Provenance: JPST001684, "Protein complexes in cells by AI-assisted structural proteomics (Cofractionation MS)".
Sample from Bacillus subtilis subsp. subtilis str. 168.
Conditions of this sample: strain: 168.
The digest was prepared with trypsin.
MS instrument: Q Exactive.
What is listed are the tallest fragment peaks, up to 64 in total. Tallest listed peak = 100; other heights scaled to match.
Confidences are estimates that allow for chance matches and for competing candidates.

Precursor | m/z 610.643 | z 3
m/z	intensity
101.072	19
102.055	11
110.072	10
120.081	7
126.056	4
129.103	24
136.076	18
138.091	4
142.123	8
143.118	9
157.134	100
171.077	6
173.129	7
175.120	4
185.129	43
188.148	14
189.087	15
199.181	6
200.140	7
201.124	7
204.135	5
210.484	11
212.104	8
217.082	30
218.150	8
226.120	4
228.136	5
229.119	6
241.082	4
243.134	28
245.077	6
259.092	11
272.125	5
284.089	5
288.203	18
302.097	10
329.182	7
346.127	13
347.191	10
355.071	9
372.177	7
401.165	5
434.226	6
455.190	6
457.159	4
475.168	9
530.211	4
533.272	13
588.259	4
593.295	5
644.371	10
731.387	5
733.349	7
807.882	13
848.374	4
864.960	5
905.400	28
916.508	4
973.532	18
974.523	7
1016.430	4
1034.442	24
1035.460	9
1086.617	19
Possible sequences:
* LEITSTPNQDSPLTEGK [90%]
Calculated mass: 1828.9054 Da
Matched intensity: 15%
Source protein: Superoxide dismutase (A5HE85)
Species: Bacillus subtilis
Measured neutral mass: 1828.907 Da
Order not fixed by the main ion series: L1-E2, I3-T6, P7-D10, P12-L13, T14-E15, G16-K17
Peak assignments:
204.135 → y2
434.226 → y4
644.371 → y6
731.387 → y7
593.295 → y11++
243.134 → b2
129.103 → y1-H2O
101.072 → immonium Q
102.055 → immonium E